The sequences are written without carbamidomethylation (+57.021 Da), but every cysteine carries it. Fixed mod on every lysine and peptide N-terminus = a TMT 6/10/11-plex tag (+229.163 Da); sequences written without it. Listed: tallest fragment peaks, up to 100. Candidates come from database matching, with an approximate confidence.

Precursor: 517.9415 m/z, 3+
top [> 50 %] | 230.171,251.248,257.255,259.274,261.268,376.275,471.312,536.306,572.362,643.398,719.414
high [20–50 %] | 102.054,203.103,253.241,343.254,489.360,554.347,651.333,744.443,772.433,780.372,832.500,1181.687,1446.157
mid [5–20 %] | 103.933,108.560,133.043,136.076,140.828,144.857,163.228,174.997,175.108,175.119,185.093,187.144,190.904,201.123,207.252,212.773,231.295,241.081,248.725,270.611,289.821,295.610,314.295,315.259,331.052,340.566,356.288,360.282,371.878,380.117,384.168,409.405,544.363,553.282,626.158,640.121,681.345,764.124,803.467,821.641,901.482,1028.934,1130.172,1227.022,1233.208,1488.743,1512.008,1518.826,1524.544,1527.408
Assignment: LQTAEEDCK
How sure: 99%
Modified residues: only the fixed ones
Molecular formula: C59[13C]8H112N14[15N]2O23S
Calculated mass: 1550.8016 Da
Precursor error: +0.7 ppm
Matched intensity: 42%
Cleavages seen: 8 of 8
Protein: Uncharacterized protein (MGAL_10B077567, A0A8B6HIW0)
Taxon: Mytilus galloprovincialis
Neutral mass: 1550.803 Da
Order not shown by the fragments: none
Ion assignments: 376.275: y1 +K | 536.306: y2 +C | 651.333: y3 +D | 780.372: y4 +E | 343.254: b1 +L | 471.312: b2 +Q | 572.362: b3 +T | 643.398: b4 +A | 772.433: b5 +E | 901.482: b6 +E | 554.347: b3-H2O | 315.259: a1 | 544.363: a3 | 744.443: a5 | 102.054: imm(E) | 133.043: imm(C(cam)) | 230.171: whole tag

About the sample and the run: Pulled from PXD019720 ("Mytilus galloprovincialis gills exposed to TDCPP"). The sample material stems from Mytilus galloprovincialis. Experimental condition: run type: fraction series; material: gills; mixed conditions: control, solvent control (acetone) and TDCPP 10 µg/L at 7 and 28 days; extract: high pH reversed-phase peptide fraction; fraction: fraction 1. Protein digestion was performed with trypsin. Measurements were performed with LTQ Orbitrap Elite as the instrument.